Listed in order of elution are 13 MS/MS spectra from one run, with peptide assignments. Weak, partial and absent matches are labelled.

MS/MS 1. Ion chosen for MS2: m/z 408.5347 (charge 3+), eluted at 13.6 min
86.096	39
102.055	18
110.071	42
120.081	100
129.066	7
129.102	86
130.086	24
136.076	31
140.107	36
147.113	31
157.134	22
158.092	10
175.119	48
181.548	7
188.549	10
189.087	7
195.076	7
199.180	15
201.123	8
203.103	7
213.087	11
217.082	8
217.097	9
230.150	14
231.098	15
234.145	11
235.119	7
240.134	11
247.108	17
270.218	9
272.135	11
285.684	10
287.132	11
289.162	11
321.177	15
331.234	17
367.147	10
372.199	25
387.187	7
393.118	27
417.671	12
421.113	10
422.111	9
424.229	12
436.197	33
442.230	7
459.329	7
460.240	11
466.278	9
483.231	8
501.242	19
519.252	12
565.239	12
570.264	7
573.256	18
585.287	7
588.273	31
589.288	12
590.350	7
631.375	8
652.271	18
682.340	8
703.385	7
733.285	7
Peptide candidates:
1. FNDGSDEKK[Propionyl]K, 70%
Interpreted peaks:
102.055,E immonium
120.081,F immonium
129.102,y1-H2O
130.086,y1-NH3
147.113,y1
285.684,y4-H2O++
331.234,y2
424.229,y7++
459.329,y3

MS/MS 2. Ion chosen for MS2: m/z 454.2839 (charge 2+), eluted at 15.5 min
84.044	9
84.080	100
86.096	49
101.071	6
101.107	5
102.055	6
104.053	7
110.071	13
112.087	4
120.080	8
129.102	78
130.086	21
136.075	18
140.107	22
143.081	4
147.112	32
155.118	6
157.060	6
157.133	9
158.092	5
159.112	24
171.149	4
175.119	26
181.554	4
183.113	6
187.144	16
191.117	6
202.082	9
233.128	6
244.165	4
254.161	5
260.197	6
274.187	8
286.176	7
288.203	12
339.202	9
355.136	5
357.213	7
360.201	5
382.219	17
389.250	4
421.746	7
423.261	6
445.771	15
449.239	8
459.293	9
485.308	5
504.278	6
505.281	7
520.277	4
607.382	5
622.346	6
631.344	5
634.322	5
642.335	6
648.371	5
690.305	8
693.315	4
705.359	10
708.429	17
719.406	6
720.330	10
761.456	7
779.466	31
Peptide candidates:
1. KATK[Propionyl]YLK, 90%
Elemental formula: C43H74N10O11
Calculated monoisotopic mass: 906.5539 Da
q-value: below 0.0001
Taxon: Homo sapiens
Interpreted peaks:
84.080,K-NH3 immonium
86.096,L/I immonium
101.107,a1
129.102,y1-H2O
130.086,y1-NH3
136.075,Y immonium
147.112,y1
183.113,b2-NH3
260.197,y2
339.202,internal ATK[Propionyl]-H2O
357.213,internal ATK[Propionyl]
423.261,y3
445.771,p-NH3++
449.239,internal TK[Propionyl]Y
485.308,b4
520.277,internal ATK[Propionyl]Y
607.382,y4
631.344,b5-NH3
648.371,b5
708.429,y5
761.456,b6
779.466,y6

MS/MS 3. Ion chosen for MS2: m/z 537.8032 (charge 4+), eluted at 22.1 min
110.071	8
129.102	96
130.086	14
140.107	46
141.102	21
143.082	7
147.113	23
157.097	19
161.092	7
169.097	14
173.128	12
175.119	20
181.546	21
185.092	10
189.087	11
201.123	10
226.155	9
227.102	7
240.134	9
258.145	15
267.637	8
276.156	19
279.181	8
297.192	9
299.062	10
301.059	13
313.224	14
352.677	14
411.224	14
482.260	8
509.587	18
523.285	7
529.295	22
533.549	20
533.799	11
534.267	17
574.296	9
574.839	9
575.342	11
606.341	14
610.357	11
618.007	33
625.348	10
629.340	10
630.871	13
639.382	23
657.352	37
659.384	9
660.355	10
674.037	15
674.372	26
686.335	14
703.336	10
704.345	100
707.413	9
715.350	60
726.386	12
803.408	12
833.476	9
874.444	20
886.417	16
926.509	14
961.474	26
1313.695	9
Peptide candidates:
1. KPAPEK[Propionyl]KPAEKK[Propionyl]PTTEEK, 60%
2. KPAPEK[Propionyl]KPAEK[Propionyl]KPTTEEK, 20%
The fragments leave the site open.
Taxon: Homo sapiens
Interpreted peaks, assuming the first:
129.102,y1-H2O
130.086,y1-NH3
147.113,y1
226.155,b2
258.145,y2-H2O
276.156,y2
279.181,b3-H2O
297.192,b3
352.677,y6++
411.224,internal PEK[Propionyl]
482.260,internal APEK[Propionyl]
523.285,b5
533.549,p-NH3++++
533.799,p-NH3++++ iso1
610.357,internal PAEKK[Propionyl]
618.007,y15+++
630.871,b11++
657.352,y11++
674.037,y17+++
674.372,y17+++ iso1
686.335,y6-H2O
704.345,y6
707.413,b6
926.509,y15++
1313.695,y11

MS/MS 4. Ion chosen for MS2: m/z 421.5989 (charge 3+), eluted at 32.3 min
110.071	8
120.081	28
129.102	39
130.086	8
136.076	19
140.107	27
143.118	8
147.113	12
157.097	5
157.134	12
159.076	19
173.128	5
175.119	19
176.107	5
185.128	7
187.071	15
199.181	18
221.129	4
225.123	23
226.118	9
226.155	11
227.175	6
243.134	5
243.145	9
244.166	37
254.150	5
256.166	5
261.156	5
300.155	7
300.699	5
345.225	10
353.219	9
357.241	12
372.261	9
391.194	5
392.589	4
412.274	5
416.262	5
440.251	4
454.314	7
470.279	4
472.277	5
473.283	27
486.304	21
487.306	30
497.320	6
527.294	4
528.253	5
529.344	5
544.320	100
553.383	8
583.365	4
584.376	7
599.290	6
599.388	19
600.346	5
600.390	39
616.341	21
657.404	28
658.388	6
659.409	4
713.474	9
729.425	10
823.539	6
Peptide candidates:
1. SPAK[Propionyl]PK[Propionyl]AVKPK, 30%
Interpreted peaks:
129.102,y1-H2O
130.086,y1-NH3
147.113,y1
157.097,a2
226.155,y2-H2O
244.166,y2
372.261,y3
392.589,y10+++
412.274,y7++
440.251,b4
823.539,y7

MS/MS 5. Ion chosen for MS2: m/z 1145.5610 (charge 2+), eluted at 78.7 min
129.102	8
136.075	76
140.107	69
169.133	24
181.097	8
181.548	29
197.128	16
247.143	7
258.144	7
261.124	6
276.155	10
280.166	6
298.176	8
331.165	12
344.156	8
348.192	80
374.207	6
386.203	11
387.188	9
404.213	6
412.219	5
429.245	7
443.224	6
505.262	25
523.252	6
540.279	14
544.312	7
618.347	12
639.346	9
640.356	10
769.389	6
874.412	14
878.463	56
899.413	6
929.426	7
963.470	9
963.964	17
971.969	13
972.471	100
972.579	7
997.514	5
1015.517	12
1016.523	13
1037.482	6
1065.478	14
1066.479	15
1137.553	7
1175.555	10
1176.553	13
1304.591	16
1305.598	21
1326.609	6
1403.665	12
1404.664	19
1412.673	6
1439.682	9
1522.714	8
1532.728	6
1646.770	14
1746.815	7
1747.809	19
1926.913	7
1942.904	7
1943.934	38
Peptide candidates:
1. YK[Propionyl]PVTNQVEC[Carbamidomethyl]HPYLTQEK, 90%
Elemental formula: C102H156N26O32S
Calculated monoisotopic mass: 2289.1100 Da
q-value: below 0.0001
Interpreted peaks:
129.102,y1-H2O
136.075,Y immonium
258.144,y2-H2O
276.155,y2
280.166,internal PVT-H2O
298.176,internal PVT
331.165,b2-NH3
344.156,internal TNQ
348.192,b2
374.207,internal PYL
386.203,y3-H2O
387.188,y3-NH3
404.213,y3
412.219,internal PVTN
443.224,internal VTNQ
505.262,y4
540.279,internal PVTNQ
544.312,b4
618.347,y5
639.346,internal PVTNQV
878.463,y7
971.969,y16++
997.514,y8-H2O
1015.517,y8
1016.523,y8 iso1
1175.555,y9
1176.553,y9 iso1
1304.591,y10
1305.598,y10 iso1
1403.665,y11
1404.664,y11 iso1
1412.673,b11
1746.815,y14

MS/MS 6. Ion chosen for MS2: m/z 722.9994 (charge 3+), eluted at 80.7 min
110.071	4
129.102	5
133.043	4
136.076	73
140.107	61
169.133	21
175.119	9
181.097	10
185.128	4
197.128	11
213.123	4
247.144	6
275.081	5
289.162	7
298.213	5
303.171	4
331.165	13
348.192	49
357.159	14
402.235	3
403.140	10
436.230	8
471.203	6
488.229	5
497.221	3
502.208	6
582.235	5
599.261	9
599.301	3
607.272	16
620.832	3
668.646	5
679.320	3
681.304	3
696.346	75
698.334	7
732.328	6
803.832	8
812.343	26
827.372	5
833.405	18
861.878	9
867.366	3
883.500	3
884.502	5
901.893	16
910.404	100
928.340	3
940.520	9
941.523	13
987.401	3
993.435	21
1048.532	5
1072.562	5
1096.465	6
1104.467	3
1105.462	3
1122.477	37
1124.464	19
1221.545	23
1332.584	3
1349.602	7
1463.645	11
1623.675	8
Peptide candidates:
1. YK[Propionyl]PVC[Carbamidomethyl]NQVEC[Carbamidomethyl]HPYFNR, 90%
Elemental formula: C96H139N27O27S2
Calculated monoisotopic mass: 2165.9775 Da
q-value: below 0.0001
Taxon: Homo sapiens
Interpreted peaks:
110.071,H immonium
133.043,C(cam) immonium
136.076,Y immonium
169.133,internal PV-CO
175.119,y1
197.128,internal PV
275.081,internal C[Carbamidomethyl]N
289.162,y2
331.165,b2-NH3
348.192,b2
357.159,internal PVC[Carbamidomethyl]
403.140,internal C[Carbamidomethyl]NQ
436.230,y3
471.203,internal PVC[Carbamidomethyl]N
497.221,y7++
502.208,internal VC[Carbamidomethyl]NQ
599.261,internal PVC[Carbamidomethyl]NQ
607.272,y14+++
668.646,y15+++
679.320,y5-NH3
696.346,y5
698.334,internal PVC[Carbamidomethyl]NQV
732.328,y11++
803.832,y12-NH3++
812.343,y12++
833.405,y6
861.878,y13++
901.893,y14-NH3++
910.404,y14++
993.435,y7
1104.467,y8-H2O
1105.462,y8-NH3
1122.477,y8
1221.545,y9
1332.584,y10-NH3
1349.602,y10
1463.645,y11
1623.675,y12

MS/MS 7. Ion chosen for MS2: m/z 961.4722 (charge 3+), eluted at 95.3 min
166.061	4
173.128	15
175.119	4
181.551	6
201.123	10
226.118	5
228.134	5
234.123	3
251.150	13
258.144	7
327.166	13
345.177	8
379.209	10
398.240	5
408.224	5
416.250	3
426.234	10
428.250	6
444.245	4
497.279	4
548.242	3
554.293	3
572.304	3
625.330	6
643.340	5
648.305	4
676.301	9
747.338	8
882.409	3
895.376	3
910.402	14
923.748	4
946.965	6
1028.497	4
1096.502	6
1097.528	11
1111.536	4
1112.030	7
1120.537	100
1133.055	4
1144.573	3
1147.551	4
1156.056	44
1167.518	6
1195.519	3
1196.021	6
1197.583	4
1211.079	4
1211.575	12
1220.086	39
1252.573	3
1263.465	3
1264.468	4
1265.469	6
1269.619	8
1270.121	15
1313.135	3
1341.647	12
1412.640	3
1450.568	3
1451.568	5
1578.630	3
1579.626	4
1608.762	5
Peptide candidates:
1. SLGSVQAPSYGARPVSSAASVYAGAGGS[Formyl]GSR, 45%
2. SLGSVQAPSYGARPVSSAASVYAGAGGSGS[Formyl]R, 45%
The fragments leave the site open.
Taxon: Homo sapiens
Interpreted peaks, assuming the first:
173.128,a2
175.119,y1
201.123,b2
228.134,internal VQ
258.144,b3
327.166,b4-H2O
345.177,b4
416.250,a5
426.234,b5-H2O
444.245,b5
548.242,y6
554.293,b6-H2O
572.304,b6
625.330,b7-H2O
643.340,b7
676.301,y8
747.338,y9
910.402,y10
946.965,y21++
1028.497,y22++
1096.502,y12
1111.536,y24-H2O++
1112.030,y24-NH3++
1120.537,y24++
1147.551,y25-NH3++
1156.056,y25++
1211.079,y26-H2O++
1211.575,y26-NH3++
1220.086,y26++
1269.619,y27++
1270.121,y27++ iso1
1313.135,y28++
1341.647,y29++
1412.640,y16
1608.762,y18

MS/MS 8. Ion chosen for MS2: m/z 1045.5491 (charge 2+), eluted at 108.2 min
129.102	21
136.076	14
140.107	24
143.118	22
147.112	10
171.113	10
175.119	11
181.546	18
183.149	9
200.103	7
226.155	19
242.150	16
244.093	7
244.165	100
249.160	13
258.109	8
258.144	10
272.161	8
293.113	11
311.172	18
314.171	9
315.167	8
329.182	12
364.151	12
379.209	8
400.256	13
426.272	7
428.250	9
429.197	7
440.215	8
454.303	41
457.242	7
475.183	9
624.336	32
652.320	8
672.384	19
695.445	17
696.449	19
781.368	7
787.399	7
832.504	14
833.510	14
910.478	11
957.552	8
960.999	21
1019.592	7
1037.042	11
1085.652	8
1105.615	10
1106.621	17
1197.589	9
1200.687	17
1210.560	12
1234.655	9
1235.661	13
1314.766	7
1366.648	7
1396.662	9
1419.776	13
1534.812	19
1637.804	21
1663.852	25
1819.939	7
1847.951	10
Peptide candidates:
1. GITGVEDK[Propionyl]ESWHGK[Propionyl]PLPK, 90%
Elemental formula: C95H148N24O29
Calculated monoisotopic mass: 2089.0844 Da
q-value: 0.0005
Taxon: Homo sapiens
Interpreted peaks:
129.102,y1-H2O
143.118,a2
147.112,y1
171.113,b2
226.155,y2-H2O
244.165,y2
258.144,internal TGV
272.161,b3
311.172,b4-H2O
329.182,b4
379.209,internal HGK[Propionyl]
400.256,a5
428.250,b5
429.197,internal EDK[Propionyl]
454.303,y4
695.445,y6
832.504,y7
833.510,y7 iso1
1037.042,p-NH3++
1105.615,y9
1234.655,y10
1235.661,y10 iso1

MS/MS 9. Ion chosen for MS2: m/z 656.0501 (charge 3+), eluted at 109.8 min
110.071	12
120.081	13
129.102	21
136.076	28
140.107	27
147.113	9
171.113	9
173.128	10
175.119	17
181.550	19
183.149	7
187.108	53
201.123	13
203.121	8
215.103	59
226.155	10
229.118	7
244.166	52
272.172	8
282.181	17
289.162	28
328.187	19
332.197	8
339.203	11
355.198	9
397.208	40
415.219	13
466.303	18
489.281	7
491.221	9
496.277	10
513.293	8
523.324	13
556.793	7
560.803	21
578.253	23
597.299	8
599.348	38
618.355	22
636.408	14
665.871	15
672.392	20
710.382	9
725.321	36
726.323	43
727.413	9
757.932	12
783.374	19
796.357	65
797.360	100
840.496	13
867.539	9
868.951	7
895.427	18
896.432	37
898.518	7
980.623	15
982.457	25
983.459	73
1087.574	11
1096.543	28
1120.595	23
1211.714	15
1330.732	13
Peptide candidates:
1. IGPK[Propionyl]K[Propionyl]PLPDHVSIVEPK, 90%
Elemental formula: C92H152N22O25
Calculated monoisotopic mass: 1965.1299 Da
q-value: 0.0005
Taxon: Homo sapiens
Interpreted peaks:
110.071,H immonium
129.102,y1-H2O
147.113,y1
171.113,b2
187.108,y3++
226.155,y2-H2O
244.166,y2
328.187,y6-NH3++
339.203,internal GPK[Propionyl]
355.198,y3-H2O
466.303,internal PK[Propionyl]K[Propionyl]
523.324,internal GPK[Propionyl]K[Propionyl]
560.803,y10++
599.348,y15+++
618.355,y16+++
636.408,b5
665.871,y12++
672.392,y6
757.932,y13++
898.518,y15++
1120.595,y10
1330.732,y12

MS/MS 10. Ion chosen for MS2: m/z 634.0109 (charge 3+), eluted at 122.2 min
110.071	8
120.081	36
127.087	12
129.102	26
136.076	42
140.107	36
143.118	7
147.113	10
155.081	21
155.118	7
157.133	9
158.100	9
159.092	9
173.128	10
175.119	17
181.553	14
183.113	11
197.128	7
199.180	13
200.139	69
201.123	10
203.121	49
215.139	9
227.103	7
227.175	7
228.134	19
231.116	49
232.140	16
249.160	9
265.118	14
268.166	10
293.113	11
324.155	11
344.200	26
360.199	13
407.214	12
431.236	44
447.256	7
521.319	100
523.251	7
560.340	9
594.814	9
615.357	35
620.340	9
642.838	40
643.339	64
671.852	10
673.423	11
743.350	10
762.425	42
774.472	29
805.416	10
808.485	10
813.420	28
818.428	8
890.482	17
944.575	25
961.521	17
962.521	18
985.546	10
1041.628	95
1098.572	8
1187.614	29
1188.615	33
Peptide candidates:
1. MVIITGPPEAQFK[Propionyl]AQGR isolated at M+1, 90%
Elemental formula: C85H139N23O24S
Calculated monoisotopic mass: 1898.0084 Da
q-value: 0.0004
Interpreted peaks:
120.081,F immonium
175.119,y1
203.121,a2
231.116,b2
232.140,y2
324.155,internal PPE
344.200,b3
360.199,y3
431.236,y4
523.251,internal PPEAQ
615.357,b6
642.838,y11++
643.339,y11++ iso1
762.425,y6
890.482,y7
961.521,y8
962.521,y8 iso1
1187.614,y10
1188.615,y10 iso1

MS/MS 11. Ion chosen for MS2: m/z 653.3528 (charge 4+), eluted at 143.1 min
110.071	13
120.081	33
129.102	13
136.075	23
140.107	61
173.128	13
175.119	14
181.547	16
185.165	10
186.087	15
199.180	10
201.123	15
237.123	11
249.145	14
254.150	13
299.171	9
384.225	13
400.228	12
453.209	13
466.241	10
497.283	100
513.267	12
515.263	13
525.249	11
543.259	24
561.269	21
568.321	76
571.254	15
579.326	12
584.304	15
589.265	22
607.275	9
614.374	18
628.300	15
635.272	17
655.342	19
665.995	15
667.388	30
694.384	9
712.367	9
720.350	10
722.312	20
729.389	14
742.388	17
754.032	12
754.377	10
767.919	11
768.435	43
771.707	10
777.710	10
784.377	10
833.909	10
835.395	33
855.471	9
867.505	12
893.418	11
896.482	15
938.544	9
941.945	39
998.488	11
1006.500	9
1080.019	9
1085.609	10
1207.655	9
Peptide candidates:
1. GAAK[Propionyl]EAAGK[Propionyl]SSGPTSLFAVTVAPPGAR, 85%
Elemental formula: C115H188N32O37
Calculated monoisotopic mass: 2609.3813 Da
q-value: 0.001
Taxon: Homo sapiens
Interpreted peaks:
120.081,F immonium
175.119,y1
249.145,y5++
384.225,b4
400.228,y4
497.283,y5
513.267,b5
568.321,y6
584.304,b6
655.342,b7
667.388,y7
712.367,b8
768.435,y8
867.505,y9
896.482,b9
938.544,y10
1085.609,y11

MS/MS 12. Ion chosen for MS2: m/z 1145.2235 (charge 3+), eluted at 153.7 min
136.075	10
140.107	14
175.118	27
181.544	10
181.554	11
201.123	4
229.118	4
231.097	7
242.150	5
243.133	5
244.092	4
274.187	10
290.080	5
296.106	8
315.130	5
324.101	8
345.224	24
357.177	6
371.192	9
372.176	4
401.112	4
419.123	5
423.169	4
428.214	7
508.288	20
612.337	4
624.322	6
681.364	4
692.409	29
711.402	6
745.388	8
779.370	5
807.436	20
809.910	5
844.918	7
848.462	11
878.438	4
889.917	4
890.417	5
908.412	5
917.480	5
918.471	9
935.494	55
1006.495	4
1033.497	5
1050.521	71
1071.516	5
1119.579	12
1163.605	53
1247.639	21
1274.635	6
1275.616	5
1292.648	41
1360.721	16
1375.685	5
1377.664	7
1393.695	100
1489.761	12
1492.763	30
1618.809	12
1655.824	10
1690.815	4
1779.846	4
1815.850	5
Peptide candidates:
1. GAIDAK[Propionyl]VHSPSGALEEC[Carbamidomethyl]YVTEIDQDK[Propionyl]YAVR, 90%
Elemental formula: C149H233N39O52S
Calculated monoisotopic mass: 3432.6508 Da
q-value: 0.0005
Taxon: Homo sapiens
Interpreted peaks:
136.075,Y immonium
175.118,y1
201.123,internal VT
229.118,internal ID
231.097,internal TE
242.150,b3
243.133,internal LE
244.092,internal DQ
274.187,y2
290.080,internal EC[Carbamidomethyl]
296.106,internal C[Carbamidomethyl]Y-CO
324.101,internal C[Carbamidomethyl]Y
345.224,y3
357.177,b4
371.192,internal DAK[Propionyl]
372.176,internal LEE
401.112,internal EEC[Carbamidomethyl]-H2O
419.123,internal EEC[Carbamidomethyl]
423.169,internal C[Carbamidomethyl]YV
428.214,b5
508.288,y4
612.337,b6
624.322,b13++
692.409,y5
711.402,b7
745.388,b15++
807.436,y6
809.910,b16++
848.462,b8
889.917,b17++
890.417,b17++ iso1
917.480,b9-H2O
918.471,b9-NH3
935.494,b9
1033.497,y8-NH3
1050.521,y8
1071.516,b20++
1119.579,b11
1163.605,y9
1247.639,b13
1274.635,y10-H2O
1275.616,y10-NH3
1292.648,y10
1360.721,b14
1375.685,y11-H2O
1393.695,y11
1489.761,b15
1492.763,y12
1618.809,b16
1655.824,y13
1815.850,y14

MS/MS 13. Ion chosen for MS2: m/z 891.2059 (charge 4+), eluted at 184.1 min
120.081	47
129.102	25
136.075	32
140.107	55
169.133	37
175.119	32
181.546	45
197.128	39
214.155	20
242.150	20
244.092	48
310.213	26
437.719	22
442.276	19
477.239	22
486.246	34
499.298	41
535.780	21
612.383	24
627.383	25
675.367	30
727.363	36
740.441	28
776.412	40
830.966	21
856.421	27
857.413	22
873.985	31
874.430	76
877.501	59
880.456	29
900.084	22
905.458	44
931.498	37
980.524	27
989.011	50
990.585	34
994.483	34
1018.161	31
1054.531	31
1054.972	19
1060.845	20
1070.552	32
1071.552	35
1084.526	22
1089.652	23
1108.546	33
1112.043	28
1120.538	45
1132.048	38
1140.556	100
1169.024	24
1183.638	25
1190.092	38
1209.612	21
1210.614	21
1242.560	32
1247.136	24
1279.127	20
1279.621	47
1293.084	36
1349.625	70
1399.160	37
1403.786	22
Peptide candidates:
1. QLSPTEAFPVLVGDMDNSGSLN[Deamidated]AQVIHQLGPGLR, 50%
2. QLSPTEAFPVLVGDMDN[Deamidated]SGSLNAQVIHQLGPGLR, 40%
3. QLSPTEAFPVLVGDMDNSGSLNAQ[Deamidated]VIHQLGPGLR, 5%
The fragments leave the site open.
Taxon: Homo sapiens
Interpreted peaks, assuming the first:
120.081,F immonium
169.133,internal PV-CO
175.119,y1
197.128,internal PV
214.155,a2
242.150,b2
310.213,internal PVL
442.276,y4
499.298,y5
612.383,y6
727.363,b7
740.441,y7
830.966,y16++
856.421,b8-H2O
874.430,b8
877.501,y8
931.498,y18++
989.011,y19++
990.585,y9
1054.531,y20++
1070.552,b10
1071.552,b10 iso1
1089.652,y10
1112.043,y21++
1132.048,y22-NH3++
1140.556,y22++
1183.638,b11
1190.092,y23++
1403.786,y13

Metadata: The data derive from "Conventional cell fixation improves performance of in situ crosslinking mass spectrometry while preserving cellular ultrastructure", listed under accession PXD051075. Organisms in this study: Escherichia coli and Homo sapiens. Sample details: strain: A549; material: cells; treatment: 4% formaldehyde fixation; dose: 1 mM labeling reagent; time: 30 min labeling; medium: Ham's F-12K with 10% FBS. Cleavage enzyme: trypsin. Mass spectrometer: Orbitrap Eclipse. Fragmentation method: HCD.